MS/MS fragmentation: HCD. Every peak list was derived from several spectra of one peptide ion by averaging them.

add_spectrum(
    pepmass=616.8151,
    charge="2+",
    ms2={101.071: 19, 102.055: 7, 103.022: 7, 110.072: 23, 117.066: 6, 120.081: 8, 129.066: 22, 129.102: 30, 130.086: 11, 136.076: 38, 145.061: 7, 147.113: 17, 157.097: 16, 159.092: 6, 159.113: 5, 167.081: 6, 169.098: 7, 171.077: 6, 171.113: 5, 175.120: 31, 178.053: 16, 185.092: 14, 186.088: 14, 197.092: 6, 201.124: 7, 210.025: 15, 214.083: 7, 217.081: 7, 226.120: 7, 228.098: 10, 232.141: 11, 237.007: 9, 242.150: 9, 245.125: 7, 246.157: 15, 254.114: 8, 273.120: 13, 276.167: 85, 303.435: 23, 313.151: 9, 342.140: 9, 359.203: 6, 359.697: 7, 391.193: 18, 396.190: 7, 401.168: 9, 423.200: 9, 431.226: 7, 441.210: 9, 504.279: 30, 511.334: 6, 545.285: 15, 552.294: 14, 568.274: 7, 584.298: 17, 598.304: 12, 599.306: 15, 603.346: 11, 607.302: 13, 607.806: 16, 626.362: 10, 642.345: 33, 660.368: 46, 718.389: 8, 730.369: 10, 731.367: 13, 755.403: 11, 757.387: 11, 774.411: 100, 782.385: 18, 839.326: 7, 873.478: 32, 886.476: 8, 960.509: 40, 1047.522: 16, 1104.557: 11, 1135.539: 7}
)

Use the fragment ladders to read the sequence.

The precursor is at m/z 616.8151, its charge is 2+, and its neutral mass is 1231.616 Da.

y ions in order from the C-terminus, measured from water plus a proton (19.018):
y1 175.120: +156.102 = R
y2 276.167: +101.047 = T
y3 391.193: +115.026 = D
y4 504.279: +113.086 = L/I
y5 603.346: +99.067 = V
y6 660.368: +57.022 = G
y7 774.411: +114.043 = N
y8 873.478: +99.067 = V
y9 960.509: +87.031 = S
y11 1104.557: +144.048 = possibly G + S
Gap from the last y ion to MH+: 128.07 = possibly Q, or A + G

b-ion series, N-terminus onward, starting at 1.007 (a proton):
b? 129.066: +128.059 = possibly Q, or A + G
b? 186.088: +57.022 = G
b? 273.120: +87.032 = S

Result: {128.059}GSSVNGVLDTR, incomplete where a mass is shown. L stands for leucine or isoleucine, which have the same mass.

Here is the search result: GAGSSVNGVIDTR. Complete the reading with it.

128.059 Da is GA, whose residues add up to 128.059.
Total: 1231.616 Da calculated, 1231.616 Da from the precursor.

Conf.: 99%
Identified fragments:
774.411: y7
276.167: y2
660.368: y6
960.509: y9
873.478: y8
175.120: y1
504.279: y4
129.102: internal GV-CO
129.066: b2
101.071: a2
391.193: y3
607.806: precursor-H2O++
157.097: internal GV
186.088: b3
273.120: b4
757.387: y7-NH3
1104.557: y11
603.346: y5
441.210: b6-H2O
342.140: b5-H2O
217.081: internal DT
145.061: internal GS
245.125: a4
117.066: internal GS-CO